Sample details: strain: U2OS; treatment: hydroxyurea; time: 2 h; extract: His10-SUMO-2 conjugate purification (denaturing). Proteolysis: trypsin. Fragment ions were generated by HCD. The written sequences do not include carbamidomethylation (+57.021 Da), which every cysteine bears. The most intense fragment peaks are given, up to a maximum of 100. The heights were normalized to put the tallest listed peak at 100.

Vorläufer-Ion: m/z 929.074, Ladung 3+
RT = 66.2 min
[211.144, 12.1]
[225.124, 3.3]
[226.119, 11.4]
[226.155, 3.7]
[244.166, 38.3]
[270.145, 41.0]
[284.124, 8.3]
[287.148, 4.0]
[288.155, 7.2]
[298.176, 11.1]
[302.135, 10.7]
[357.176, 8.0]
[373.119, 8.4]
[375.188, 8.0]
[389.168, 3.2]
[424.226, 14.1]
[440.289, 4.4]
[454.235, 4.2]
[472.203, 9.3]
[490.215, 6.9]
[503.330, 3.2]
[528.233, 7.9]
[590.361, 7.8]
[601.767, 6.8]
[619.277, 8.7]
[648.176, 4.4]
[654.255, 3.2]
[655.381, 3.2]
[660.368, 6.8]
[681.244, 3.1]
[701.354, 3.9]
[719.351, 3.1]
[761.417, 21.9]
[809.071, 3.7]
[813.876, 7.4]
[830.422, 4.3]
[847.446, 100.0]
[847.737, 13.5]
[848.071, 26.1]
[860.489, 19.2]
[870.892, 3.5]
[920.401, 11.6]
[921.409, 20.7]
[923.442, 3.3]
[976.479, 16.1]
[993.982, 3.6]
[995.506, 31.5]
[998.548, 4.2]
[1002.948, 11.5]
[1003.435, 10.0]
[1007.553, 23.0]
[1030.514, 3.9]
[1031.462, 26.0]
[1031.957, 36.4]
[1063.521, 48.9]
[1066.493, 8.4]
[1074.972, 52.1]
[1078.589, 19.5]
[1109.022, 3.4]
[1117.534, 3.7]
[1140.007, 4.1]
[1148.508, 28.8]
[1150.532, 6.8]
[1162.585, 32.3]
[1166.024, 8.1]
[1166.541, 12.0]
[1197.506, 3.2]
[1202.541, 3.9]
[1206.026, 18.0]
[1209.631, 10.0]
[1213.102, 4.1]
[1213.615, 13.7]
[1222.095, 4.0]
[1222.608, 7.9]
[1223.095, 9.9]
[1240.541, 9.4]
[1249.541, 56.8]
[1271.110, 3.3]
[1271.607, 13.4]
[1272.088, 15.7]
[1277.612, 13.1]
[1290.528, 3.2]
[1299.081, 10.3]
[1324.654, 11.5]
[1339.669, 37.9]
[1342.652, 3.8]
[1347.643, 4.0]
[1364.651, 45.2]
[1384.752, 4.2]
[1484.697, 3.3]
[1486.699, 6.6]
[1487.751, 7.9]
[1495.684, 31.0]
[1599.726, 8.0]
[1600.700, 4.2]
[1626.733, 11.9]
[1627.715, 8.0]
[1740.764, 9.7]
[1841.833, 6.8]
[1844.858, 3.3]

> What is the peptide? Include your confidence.
TSVSDFSGYTNMMSDVSEPCSTRVK
Confidence in the match: 0.99

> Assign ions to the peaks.
270.145 -> b3-H2O | 284.124 -> internal-VSD-H2O | 288.155 -> b3 | 302.135 -> internal-VSD | 357.176 -> b4-H2O | 375.188 -> b4 | 389.168 -> internal-SVSD | 424.226 -> y7²⁺ | 472.203 -> b5-H2O | 490.215 -> b5 | 503.330 -> y4 | 590.361 -> y5 | 619.277 -> b6-H2O | 813.876 -> y14²⁺ | 830.422 -> y7-NH3 | 847.446 -> y7 | 870.892 -> y15²⁺ | 921.409 -> y16²⁺ | 976.479 -> y8 | 1002.948 -> y17²⁺ | 1031.462 -> y18²⁺ | 1031.957 -> y18²⁺ M+1 | 1063.521 -> y9 | 1074.972 -> y19²⁺ | 1140.007 -> y20-NH3²⁺ | 1148.508 -> y20²⁺ | 1162.585 -> y10 | 1197.506 -> y21-NH3²⁺ | 1206.026 -> y21²⁺ | 1240.541 -> y22-H2O²⁺ | 1249.541 -> y22²⁺ | 1277.612 -> y11 | 1290.528 -> b12 | 1299.081 -> y23²⁺ | 1347.643 -> y12-NH3 | 1364.651 -> y12 | 1495.684 -> y13 | 1626.733 -> y14 | 1740.764 -> y15 | 1841.833 -> y16

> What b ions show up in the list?
b3, b4, b5 and b12.

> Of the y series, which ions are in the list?
y4, y5, y7, y8, y9, y10, y11, y12, y13, y14, y15, y16, y17, y18, y19, y20, y21, y22 and y23.

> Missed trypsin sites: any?
The enzyme failed to cut after R23, giving a count of 1.